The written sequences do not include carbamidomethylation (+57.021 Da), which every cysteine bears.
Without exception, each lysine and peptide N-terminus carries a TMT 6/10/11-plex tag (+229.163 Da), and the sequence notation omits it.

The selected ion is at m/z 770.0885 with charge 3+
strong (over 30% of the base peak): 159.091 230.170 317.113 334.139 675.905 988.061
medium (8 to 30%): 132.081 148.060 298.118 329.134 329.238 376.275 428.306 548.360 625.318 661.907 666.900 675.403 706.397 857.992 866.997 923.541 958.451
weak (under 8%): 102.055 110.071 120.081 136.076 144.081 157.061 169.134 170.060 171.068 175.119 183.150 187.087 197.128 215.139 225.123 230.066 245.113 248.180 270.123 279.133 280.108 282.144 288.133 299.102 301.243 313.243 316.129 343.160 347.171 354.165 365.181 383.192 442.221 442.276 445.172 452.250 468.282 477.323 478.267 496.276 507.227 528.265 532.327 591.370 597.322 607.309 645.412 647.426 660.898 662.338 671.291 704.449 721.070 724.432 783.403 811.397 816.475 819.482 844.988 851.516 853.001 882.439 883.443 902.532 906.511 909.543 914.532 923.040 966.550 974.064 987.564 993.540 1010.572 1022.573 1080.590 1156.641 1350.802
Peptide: VVYDISSKPPSTIEWE
Certainty: 0.99
Elemental formula: C101[13C]8H168N20[15N]2O32
Calculated monoisotopic mass: 2307.2404 Da
Share of listed intensity explained: 63%
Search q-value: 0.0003
Protein match: GMP synthase [glutamine-hydrolyzing] (guaA, A0A6M4X9F0)
Protein positions: 500-515
Species: Oceanidesulfovibrio marinus
Peak annotations:
imm. E 102.055
imm. Y 136.076
y1 148.060
imm. W 159.091
internal TI-H2O 197.128
internal TI 215.139
whole tag 230.170
internal PPS 282.144
a1 301.243
y2-H2O 316.129
b1 329.238
y2 334.139
internal PPST 383.192
b2 428.306
y3-H2O 445.172
internal PPSTI 496.276
internal PSTIE 528.265
internal SSK 532.327
b3 591.370
internal PPSTIE 625.318
internal ISSK 645.412
b8-H2O^2 666.900
b8^2 675.905
b4 706.397
b9^2 724.432
b11^2 816.475
b5 819.482
b12-H2O^2 857.992
b12^2 866.997
b6 906.511
b13-H2O^2 914.532
b13^2 923.541
y8 958.451
b14^2 988.061
b7 993.540
b8 1350.802

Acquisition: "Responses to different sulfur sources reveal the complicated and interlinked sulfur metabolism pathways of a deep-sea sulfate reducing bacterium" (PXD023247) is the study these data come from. Sample from Oceanidesulfovibrio marinus. Experimental condition: run type: fraction series; strain: CS1; material: cells. Protease used: trypsin. The spectra come from Q Exactive Plus, and fragmentation was by HCD.